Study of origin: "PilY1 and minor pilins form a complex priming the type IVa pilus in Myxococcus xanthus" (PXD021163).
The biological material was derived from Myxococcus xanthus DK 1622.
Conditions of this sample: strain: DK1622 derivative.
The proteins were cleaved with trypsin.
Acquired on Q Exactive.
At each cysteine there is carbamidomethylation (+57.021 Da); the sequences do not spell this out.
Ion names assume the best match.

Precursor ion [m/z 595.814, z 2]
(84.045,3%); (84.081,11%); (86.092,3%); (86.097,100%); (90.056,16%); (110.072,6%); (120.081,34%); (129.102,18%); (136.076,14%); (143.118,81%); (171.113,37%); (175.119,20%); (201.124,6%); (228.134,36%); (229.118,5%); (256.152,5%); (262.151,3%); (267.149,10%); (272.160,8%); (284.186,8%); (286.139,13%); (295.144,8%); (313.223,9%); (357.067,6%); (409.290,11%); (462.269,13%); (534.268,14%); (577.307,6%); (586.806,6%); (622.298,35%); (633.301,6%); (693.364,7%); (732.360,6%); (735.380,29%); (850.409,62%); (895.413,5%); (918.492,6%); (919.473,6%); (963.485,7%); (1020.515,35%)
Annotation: 86.097 = L/I immonium; 143.118 = a2; 171.113 = b2; 175.119 = y1; 201.124 = int. SI; 228.134 = b3; 229.118 = int. LD; 262.151 = y2; 286.139 = int. GLD; 462.269 = y4; 586.806 = parent-H2O++; 622.298 = y5; 735.380 = y6; 850.409 = y7; 963.485 = y8; 1020.515 = y9
Candidate peptides:
  GLGLDICSISR: 99%
PTMs: only the fixed ones
Chemical formula: C49H87N15O17S
Matched intensity: 68%
Bonds covered: 8 of 10
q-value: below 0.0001
Protein: Holo-[acyl-carrier-protein] synthase (acpS, Q1D4A0)
Residues: 5-15
Precursor neutral mass: 1189.613 Da
Order not shown by the fragments: G1-L2, S8-I9